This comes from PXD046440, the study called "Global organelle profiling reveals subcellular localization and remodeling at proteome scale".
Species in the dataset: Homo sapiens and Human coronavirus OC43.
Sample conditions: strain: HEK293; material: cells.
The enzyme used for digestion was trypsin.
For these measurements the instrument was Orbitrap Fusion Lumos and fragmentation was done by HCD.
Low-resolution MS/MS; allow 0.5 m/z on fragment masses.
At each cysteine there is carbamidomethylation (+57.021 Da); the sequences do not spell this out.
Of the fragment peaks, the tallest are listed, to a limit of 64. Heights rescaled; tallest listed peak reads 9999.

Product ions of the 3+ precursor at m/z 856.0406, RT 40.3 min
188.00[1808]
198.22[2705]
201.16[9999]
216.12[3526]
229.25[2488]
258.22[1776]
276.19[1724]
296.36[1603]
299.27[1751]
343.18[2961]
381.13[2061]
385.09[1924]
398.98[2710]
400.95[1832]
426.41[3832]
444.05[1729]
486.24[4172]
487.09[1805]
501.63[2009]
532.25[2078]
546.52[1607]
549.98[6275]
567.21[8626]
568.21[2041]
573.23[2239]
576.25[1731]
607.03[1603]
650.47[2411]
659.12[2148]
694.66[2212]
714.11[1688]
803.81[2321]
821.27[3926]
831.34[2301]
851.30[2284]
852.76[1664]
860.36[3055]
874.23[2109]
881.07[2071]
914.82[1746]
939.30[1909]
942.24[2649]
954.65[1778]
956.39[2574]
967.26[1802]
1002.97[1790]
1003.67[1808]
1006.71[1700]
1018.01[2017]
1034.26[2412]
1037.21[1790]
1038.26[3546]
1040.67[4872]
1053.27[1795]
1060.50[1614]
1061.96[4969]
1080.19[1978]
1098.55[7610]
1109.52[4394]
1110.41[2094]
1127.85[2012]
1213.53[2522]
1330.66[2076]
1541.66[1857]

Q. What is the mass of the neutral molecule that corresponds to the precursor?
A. Multiplying (m/z − 1.00728) by 3 gives a neutral mass of 2565.100 Da.

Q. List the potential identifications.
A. DINTFEQIDDYNPDTAM[Oxidation]PAHSR
How sure: 0.99

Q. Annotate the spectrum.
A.
m/z 201.16: a(2)
m/z 229.25: b(2)
m/z 343.18: b(3)
m/z 381.13: y(3)-H2O
m/z 398.98: y(3) or y(11)-H2O³⁺
m/z 444.05: b(4) or y(8)²⁺
m/z 549.98: y(10)²⁺
m/z 567.21: y(5)
m/z 568.21: y(5) isotope
m/z 573.23: b(5)-H2O
m/z 607.03: y(11)²⁺
m/z 714.11: y(6)
m/z 803.81: y(14)²⁺
m/z 831.34: b(7)-NH3
m/z 860.36: y(15)²⁺
m/z 1061.96: y(18)²⁺
m/z 1098.55: y(10)

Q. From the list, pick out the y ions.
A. y5, y6, y10, y11, y14, y15 and y18.